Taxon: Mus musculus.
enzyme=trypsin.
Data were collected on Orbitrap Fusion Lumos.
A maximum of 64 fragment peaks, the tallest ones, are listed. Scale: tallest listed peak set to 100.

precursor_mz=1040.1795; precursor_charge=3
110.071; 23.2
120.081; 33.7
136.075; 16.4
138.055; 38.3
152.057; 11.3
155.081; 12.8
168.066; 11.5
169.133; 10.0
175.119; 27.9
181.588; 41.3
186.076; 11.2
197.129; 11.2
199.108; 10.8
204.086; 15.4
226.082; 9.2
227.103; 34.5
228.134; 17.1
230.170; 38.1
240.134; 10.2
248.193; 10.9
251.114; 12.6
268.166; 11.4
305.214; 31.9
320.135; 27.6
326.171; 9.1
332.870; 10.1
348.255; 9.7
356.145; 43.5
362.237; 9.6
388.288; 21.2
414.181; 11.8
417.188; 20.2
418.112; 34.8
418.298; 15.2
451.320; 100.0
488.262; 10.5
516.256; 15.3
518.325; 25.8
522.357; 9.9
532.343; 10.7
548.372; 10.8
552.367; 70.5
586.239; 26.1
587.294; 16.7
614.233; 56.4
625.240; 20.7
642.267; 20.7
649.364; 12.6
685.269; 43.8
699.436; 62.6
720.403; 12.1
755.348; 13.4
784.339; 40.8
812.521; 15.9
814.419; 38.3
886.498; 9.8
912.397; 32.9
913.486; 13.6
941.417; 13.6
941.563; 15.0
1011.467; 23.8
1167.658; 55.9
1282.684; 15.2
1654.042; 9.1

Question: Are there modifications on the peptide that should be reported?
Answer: Yes. To be listed: acetylation on the N-terminus, phosphorylation on S3 and a TMTpro tag on K25.

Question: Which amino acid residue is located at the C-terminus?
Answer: K, that is, lysine.

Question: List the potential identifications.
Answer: (ac)-AHS(ph)PVAVQVPGMQNNIADPEELFTK(tmtpro) [99%]

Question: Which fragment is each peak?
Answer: 451.320 y1 +K(tmtpro), 552.367 y2 +T, 699.436 y3 +F, 812.521 y4 +L, 941.563 y5 +E, 1167.658 y7 +PE, 1282.684 y8 +D, 251.114 b2 +(ac)-AH, 418.112 b3 +S(ph), 614.233 b5 +PV, 685.269 b6 +A, 784.339 b7 +V, 912.397 b8 +Q, 1011.467 b9 +V, 320.135 b3-H3PO4, 417.188 b4-H3PO4, 516.256 b5-H3PO4, 587.294 b6-H3PO4, 814.419 b8-H3PO4, 913.486 b9-H3PO4, 586.239 a5, 155.081 int(PG), 169.133 int(PV-CO), 197.129 int(PV), 199.108 int(PE-CO), 227.103 int(PE), 228.134 int(VQ), 268.166 int(PVA), 356.145 int(PEE), 414.181 int(PGMQ), 642.267 int(PGMQNN), 110.071 immonium H, 120.081 immonium F, 305.214 tag ion

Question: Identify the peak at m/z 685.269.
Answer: It is b6 at m/z 685.269: the first 6 residues (AHSPVA), charge 1+.